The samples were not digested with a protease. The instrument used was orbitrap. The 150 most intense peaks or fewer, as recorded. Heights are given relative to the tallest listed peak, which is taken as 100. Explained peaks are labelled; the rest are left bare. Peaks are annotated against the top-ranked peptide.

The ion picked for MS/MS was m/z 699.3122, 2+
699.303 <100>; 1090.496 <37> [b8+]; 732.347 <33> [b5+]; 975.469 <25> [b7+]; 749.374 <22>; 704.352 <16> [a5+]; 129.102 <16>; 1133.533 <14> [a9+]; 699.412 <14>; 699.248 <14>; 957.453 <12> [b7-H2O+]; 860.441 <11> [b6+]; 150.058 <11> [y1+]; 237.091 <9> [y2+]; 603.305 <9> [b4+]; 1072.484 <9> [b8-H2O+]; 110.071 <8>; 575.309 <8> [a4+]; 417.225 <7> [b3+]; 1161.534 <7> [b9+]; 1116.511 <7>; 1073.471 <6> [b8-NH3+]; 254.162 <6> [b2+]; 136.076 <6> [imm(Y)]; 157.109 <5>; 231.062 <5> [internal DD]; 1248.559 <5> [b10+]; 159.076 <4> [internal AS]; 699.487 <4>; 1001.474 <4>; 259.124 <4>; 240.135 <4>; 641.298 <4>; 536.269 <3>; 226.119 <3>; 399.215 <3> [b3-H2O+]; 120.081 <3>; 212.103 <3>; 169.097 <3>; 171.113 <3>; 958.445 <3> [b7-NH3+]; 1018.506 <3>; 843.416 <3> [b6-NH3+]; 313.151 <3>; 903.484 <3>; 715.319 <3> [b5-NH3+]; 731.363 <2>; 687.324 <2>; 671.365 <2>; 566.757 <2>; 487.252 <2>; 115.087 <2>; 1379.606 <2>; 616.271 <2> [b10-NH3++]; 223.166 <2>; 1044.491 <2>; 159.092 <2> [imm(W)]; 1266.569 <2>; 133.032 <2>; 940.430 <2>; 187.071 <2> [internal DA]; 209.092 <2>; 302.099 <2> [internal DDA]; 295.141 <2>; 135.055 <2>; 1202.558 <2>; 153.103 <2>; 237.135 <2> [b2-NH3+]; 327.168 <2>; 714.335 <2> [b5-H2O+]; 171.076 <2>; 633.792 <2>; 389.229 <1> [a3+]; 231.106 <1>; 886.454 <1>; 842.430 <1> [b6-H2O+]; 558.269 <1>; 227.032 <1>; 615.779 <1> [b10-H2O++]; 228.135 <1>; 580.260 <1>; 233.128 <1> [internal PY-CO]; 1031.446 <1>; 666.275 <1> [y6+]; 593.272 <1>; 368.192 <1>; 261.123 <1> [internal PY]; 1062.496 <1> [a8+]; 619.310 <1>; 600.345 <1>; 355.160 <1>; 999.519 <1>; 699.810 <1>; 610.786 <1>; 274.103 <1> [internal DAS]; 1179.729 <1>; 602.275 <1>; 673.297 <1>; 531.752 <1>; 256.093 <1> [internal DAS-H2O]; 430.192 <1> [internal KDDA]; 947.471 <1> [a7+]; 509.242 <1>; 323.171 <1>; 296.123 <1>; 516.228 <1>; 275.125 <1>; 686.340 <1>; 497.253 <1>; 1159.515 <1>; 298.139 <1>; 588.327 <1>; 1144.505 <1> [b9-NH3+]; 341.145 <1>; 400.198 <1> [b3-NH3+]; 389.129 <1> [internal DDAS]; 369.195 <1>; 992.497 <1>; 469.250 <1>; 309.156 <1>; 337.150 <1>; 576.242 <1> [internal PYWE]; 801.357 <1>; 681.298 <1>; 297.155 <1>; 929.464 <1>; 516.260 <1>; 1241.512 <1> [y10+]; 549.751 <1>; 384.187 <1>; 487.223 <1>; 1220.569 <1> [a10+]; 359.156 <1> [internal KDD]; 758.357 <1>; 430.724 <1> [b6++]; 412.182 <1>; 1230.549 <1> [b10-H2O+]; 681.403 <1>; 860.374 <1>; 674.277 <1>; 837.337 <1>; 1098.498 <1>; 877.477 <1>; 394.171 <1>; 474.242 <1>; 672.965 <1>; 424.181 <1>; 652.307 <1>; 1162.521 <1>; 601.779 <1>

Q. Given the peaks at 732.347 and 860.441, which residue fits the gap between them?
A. The separation is 128.094, consistent with lysine (K) at residue mass 128.095.

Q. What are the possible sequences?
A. RPYWEKDDASM
Est. probability: 99%

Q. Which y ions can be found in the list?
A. y1, y2, y6 and y10.

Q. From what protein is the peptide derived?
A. Alpha-ketoglutarate-dependent dioxygenase FTO (FTO, Q9C0B1), residues 473 to 483.